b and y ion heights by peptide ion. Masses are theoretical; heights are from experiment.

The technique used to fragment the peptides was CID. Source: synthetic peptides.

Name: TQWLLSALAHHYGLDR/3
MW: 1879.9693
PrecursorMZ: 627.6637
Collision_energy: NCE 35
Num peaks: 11
230.114 7 b2+
416.193 4 b3+
484.738 1 y8++
529.277 2 b4+
541.281 2 y9++
576.799 3 y10++
620.315 6 y11++
676.857 9 y12++
733.399 20 y13++
826.439 100 y14++
853.936 3 b15++

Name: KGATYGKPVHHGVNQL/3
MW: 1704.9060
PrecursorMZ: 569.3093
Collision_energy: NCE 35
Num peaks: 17
374.203 5 y3+
452.243 5 y8++
500.770 9 y9++
520.288 100 b10++
530.293 2 y5+
578.293 5 b6+
588.817 12 b11++
666.862 37 b13++
667.352 40 y6+
706.388 19 b7+
723.884 81 b14++
725.383 16 y13++
760.902 2 y14++
787.913 81 b15++
789.413 81 y15++
804.411 5 y7+
1000.532 5 y9+

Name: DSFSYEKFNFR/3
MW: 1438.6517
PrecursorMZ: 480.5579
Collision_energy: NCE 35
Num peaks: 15
175.119 5 y1+
203.066 8 b2+
322.187 1 y2+
350.135 2 b3+
356.200 1 y5++
420.722 6 y6++
429.187 1 b7++
436.230 7 y3+
437.167 3 b4+
502.253 13 y7++
502.722 10 b8++
545.769 72 y8++
583.299 1 y4+
619.304 100 y9++
662.820 6 y10++

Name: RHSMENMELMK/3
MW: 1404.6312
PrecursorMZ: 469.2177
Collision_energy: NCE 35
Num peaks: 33
139.580 5 y2++
147.113 21 y1+
191.103 26 b3++
256.624 24 b4++
260.644 6 y4++
278.153 19 y2+
294.167 50 b2+
321.145 85 b5++
326.164 9 y5++
378.166 100 b6++
381.199 56 b3+
383.185 15 y6++
391.237 38 y3+
443.687 27 b7++
447.707 33 y7++
508.208 67 b8++
512.240 44 b4+
513.227 33 y8++
520.280 69 y4+
556.743 17 y9++
564.750 71 b9++
625.272 3 y10++
630.270 24 b10++
641.282 30 b5+
651.320 53 y5+
755.325 21 b6+
765.363 79 y6+
886.366 2 b7+
894.406 53 y7+
1015.408 5 b8+
1025.446 7 y8+
1112.479 5 y9+
1128.492 5 b9+

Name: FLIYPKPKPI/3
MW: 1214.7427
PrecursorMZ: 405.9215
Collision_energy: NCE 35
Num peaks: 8
229.155 1 y2+
261.160 9 b2+
340.229 7 y6++
421.760 4 y7++
454.302 2 y4+
478.302 100 y8++
534.844 11 y9++
679.450 9 y6+

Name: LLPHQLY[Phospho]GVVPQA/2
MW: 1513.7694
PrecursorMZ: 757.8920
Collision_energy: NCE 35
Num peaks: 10
315.166 38 y3+
414.235 5 y4+
600.812 1 b10++
644.808 1 y11++
649.339 1 b11++
702.430 1 b6+
713.368 5 b12++
945.459 2 b7+
1101.549 10 b9+
1200.618 100 b10+

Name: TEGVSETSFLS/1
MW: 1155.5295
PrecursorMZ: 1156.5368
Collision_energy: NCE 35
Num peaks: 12
453.234 3 y4+
474.219 1 b5+
603.262 12 b6+
683.325 3 y6+
704.310 10 b7+
770.357 4 y7+
791.342 7 b8+
869.425 3 y8+
926.447 7 y9+
938.410 34 b9+
1051.494 100 b10+
1055.489 1 y10+

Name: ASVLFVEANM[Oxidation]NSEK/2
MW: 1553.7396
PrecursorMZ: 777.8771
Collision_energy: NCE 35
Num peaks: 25
258.145 4 b3+
276.155 2 y2+
363.187 6 y3+
371.229 8 b4+
477.230 15 y4+
518.297 13 b5+
519.232 3 y9++
592.766 2 y10++
617.366 21 b6+
624.266 14 y5+
649.308 14 y11++
698.842 5 y12++
738.309 60 y6+
746.408 21 b7+
809.346 57 y7+
817.445 13 b8+
931.488 7 b9+
938.388 100 y8+
1037.457 69 y9+
1078.524 18 b10+
1184.525 45 y10+
1192.567 9 b11+
1279.599 8 b12+
1297.609 6 y11+
1408.641 11 b13+

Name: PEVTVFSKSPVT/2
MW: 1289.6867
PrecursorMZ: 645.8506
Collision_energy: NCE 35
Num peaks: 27
227.103 19 b2+
316.187 11 y3+
326.171 29 b3+
403.219 8 y4+
427.219 12 b4+
432.745 1 y8++
444.745 1 b8++
483.269 4 y9++
488.261 2 b9++
526.287 32 b5+
531.314 17 y5+
532.803 6 y10++
536.787 26 b10++
586.322 84 b11++
597.324 2 y11++
618.346 41 y6+
673.356 29 b6+
760.388 11 b7+
765.414 100 y7+
864.483 21 y8+
888.483 15 b8+
965.530 29 y9+
975.515 29 b9+
1064.599 22 y10+
1072.567 2 b10+
1171.636 9 b11+
1193.641 2 y11+

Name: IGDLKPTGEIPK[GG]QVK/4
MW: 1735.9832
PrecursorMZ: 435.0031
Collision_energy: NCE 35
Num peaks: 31
147.113 4 y1+
171.113 4 b2+
246.181 4 y2+
286.140 6 b3+
357.219 68 y5++
371.880 1 y9+++
374.240 11 y3+
399.224 4 b4+
404.231 3 y10+++
413.761 11 y6++
446.930 2 y11+++
455.258 2 b12+++
456.245 11 b9++
484.624 16 y12+++
497.944 6 b13+++
506.793 1 y8++
512.787 12 b10++
522.966 25 y13+++
527.319 5 b5+
530.966 3 b14+++
541.974 100 y14+++
605.843 4 y10++
616.378 3 y4+
624.372 1 b6+
669.891 1 y11++
713.430 20 y5+
726.433 1 y12++
746.412 2 b13++
783.946 1 y13++
911.483 13 b9+
1024.567 2 b10+

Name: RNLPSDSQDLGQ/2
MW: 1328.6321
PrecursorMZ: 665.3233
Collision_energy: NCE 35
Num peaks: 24
204.098 14 y2+
271.151 5 b2+
317.182 5 y3+
384.235 51 b3+
385.693 10 b7++
432.209 6 y4+
449.723 10 b8++
481.288 5 b4+
507.236 12 b9++
560.267 13 y5+
563.778 32 b10++
568.320 13 b5+
592.289 18 b11++
647.299 62 y6+
683.347 24 b6+
762.326 8 y7+
770.379 18 b7+
849.358 9 y8+
898.438 26 b8+
946.411 59 y9+
1013.465 21 b9+
1059.495 1 y10+
1126.549 100 b10+
1183.570 31 b11+

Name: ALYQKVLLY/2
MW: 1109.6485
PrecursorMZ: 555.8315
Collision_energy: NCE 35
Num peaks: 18
182.081 33 y1+
185.128 8 b2+
295.165 38 y2+
302.676 6 b5++
348.192 9 b3+
408.249 12 y3+
463.771 98 y7++
465.295 37 b8++
476.250 11 b4+
507.318 5 y4+
520.313 3 y8++
604.345 6 b5+
635.413 17 y5+
703.414 14 b6+
763.471 21 y6+
816.498 64 b7+
926.535 38 y7+
929.582 100 b8+